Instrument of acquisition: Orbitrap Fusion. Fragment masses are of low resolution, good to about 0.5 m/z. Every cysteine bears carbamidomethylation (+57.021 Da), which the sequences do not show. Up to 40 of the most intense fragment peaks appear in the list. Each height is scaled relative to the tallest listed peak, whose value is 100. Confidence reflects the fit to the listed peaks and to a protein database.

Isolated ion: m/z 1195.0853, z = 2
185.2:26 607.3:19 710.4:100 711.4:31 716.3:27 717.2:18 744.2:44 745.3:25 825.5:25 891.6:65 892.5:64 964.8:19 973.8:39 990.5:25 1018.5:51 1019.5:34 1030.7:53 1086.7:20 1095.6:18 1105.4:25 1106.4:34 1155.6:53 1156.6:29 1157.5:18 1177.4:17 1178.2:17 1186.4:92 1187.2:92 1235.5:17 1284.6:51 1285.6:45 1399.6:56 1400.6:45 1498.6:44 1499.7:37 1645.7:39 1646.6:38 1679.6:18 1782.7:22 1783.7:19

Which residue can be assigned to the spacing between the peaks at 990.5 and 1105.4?
gap=114.9; residue=aspartate (D); residue mass=115.0

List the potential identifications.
{"SLENYHFVDEHGK(+8.01)DQGINIR(+10.01)": "99%"}

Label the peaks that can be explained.
| m/z | ion |
|---|---|
| 185.2 | y1 +R(+10.01) |
| 710.4 | y6 |
| 825.5 | y7 +D |
| 1018.5 | y9 +GK(+8.01) |
| 1155.6 | y10 +H |
| 1284.6 | y11 +E |
| 1399.6 | y12 +D |
| 1498.6 | y13 +V |
| 1645.7 | y14 +F |
| 1782.7 | y15 +H |
| 973.8 | y16(2+) +Y |
| 1030.7 | y17(2+) +N |
| 607.3 | b5 |
| 744.2 | b6 +H |
| 990.5 | b8 +FV |
| 1105.4 | b9 +D |
| 1679.6 | b14 |
| 716.3 | a6 |
| 1186.4 | p-18(2+) |
| 711.4 | y6 13C |
| 745.3 | b6 13C |
| 1019.5 | y9 13C |
| 1156.6 | y10 13C |
| 1285.6 | y11 13C |
| 1400.6 | y12 13C |
| 1499.7 | y13 13C |
| 1646.6 | y14 13C |
| 1783.7 | y15 13C |